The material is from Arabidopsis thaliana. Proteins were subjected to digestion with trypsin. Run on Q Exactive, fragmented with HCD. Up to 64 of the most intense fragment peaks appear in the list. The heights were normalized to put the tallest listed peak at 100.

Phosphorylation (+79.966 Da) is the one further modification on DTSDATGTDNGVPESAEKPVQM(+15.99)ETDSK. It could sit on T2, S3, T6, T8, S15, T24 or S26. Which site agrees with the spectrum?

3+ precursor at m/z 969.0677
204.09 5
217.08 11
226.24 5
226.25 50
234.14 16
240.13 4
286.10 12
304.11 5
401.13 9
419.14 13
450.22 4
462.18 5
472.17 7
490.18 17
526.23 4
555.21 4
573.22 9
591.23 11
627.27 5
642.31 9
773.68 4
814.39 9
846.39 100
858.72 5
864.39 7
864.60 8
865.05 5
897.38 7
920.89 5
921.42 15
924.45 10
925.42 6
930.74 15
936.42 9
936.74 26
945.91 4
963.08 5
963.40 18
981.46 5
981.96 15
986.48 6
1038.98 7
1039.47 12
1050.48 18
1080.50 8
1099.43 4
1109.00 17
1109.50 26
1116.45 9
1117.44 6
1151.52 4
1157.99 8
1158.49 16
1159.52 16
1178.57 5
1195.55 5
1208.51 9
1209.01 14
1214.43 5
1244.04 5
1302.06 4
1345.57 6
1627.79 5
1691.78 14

Judged by b6 at 591.23 and y21++ at 1157.99, the fit is to T8 and not to T6. b4 at 419.14, b5 at 490.18 and b6 at 591.23 can be matched with the modification on T8, but not with it on S3. Evidence: b2 at 217.08, b4 at 419.14 and b5 at 490.18. Fits T8. Does not fit T2. Position of the modification: T8. Written out: DTSDATGT(+79.97)DNGVPESAEKPVQM(+15.99)ETDSK.

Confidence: almost certain
Peak labels: 234.14 -> y2; 450.22 -> y4; 1050.48 -> y9; 1178.57 -> y10; 1691.78 -> y15; 846.39 -> y15++; 924.45 -> y17++; 981.46 -> y18++; 1038.98 -> y19++; 1157.99 -> y21++; 1208.51 -> y22++; 1244.04 -> y23++; 217.08 -> b2; 304.11 -> b3; 419.14 -> b4; 490.18 -> b5; 591.23 -> b6; 1214.43 -> b12; 986.48 -> y9-CH4SO; 1627.79 -> y15-CH4SO; 814.39 -> y15-CH4SO++; 1080.50 -> y20-H3PO4++; 1109.00 -> y21-H3PO4++; 1159.52 -> y22-H3PO4++; 286.10 -> b3-H2O; 401.13 -> b4-H2O; 472.17 -> b5-H2O; 573.22 -> b6-H2O; 1116.45 -> b12-H3PO4; 462.18 -> a5; 936.42 -> precursor-H3PO4+++; 963.08 -> precursor-H2O+++; 963.40 -> precursor-NH3+++; 642.31 -> int(PESAEK); 936.74 -> precursor-H3PO4+++ 13C; 1039.47 -> y19++ 13C; 1109.50 -> y21-H3PO4++ 13C; 1158.49 -> y21++ 13C; 1209.01 -> y22++ 13C